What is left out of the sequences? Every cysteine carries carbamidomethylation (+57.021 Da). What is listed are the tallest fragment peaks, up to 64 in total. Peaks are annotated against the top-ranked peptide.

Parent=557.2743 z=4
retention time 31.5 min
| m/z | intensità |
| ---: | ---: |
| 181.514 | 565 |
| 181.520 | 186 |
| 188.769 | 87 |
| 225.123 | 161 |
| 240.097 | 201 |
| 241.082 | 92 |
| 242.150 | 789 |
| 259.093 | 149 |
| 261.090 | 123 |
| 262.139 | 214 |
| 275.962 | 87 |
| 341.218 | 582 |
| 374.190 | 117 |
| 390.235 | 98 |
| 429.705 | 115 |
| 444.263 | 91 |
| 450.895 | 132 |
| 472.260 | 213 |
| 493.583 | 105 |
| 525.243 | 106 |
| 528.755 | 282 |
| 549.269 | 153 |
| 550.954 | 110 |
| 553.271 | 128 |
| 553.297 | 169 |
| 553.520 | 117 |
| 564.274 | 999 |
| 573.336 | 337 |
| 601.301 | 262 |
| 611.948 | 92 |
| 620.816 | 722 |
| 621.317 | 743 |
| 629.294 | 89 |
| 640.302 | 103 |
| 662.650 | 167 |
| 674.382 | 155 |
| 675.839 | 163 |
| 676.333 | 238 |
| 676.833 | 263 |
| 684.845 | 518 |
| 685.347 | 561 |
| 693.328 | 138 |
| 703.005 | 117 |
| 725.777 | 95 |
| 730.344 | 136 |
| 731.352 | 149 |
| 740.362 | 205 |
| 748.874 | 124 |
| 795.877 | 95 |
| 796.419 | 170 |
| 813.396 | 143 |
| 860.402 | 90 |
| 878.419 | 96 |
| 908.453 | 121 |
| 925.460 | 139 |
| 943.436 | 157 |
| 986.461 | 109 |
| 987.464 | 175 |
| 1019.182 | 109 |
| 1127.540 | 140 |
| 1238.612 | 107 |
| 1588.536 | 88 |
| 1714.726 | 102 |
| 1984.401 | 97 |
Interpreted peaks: 262.139 (y2 +DK), 390.235 (y3 +K), 553.297 (y4 +Y), 796.419 (y6 +DK), 925.460 (y7 +E), 528.755 (y8^2+ +M), 1127.540 (y9 +A), 564.274 (y9^2+), 620.816 (y10^2+ +L), 684.845 (y11^2+ +Q), 748.874 (y12^2+ +Q), 813.396 (y13^2+ +E), 943.436 (y15^2+ +ME), 629.294 (y15^3+), 242.150 (b2 +IQ), 341.218 (b3 +V), 472.260 (b4 +M), 601.301 (b5 +E), 730.344 (b6 +E), 986.461 (b8 +QQ), 675.839 (y11-H2O^2+), 676.333 (y11-NH3^2+), 740.362 (y12-NH3^2+), 225.123 (b2-NH3), 444.263 (a4), 241.082 (int. EE-H2O), 259.093 (int. EE), 261.090 (int. ME), 621.317 (y10^2+ isotope), 676.833 (y11-NH3^2+ isotope), 685.347 (y11^2+ isotope)
First choice: IQVMEEQQLAMEDKYKDK
Match confidence: 0.99
Formula: C95H156N24O33S2
Theoretical neutral mass: 2225.0708 Da
Matched intensity: 66%
Bonds covered: 14 of 17
Residues the ladder does not order: I1-Q2, D13-K14, D17-K18

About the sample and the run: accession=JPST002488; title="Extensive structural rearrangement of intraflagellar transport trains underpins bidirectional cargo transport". The sample material stems from Chlamydomonas reinhardtii. The study determines the structure of retrograde intraflagellar transport trains in Chlamydomonas cilia using cryo-electron tomography and in situ cross-linking mass spectrometry. Cilia from a temperature-sensitive dynein-2 mutant, shifted to the restrictive temperature to enrich retrograde trains, were cross-linked with DSSO during deciliation. Size-exclusion fractions of the digest were analysed by LC-MS in two independent preparations. Enzymatic digestion was performed using trypsin. Source instrument: Orbitrap Eclipse.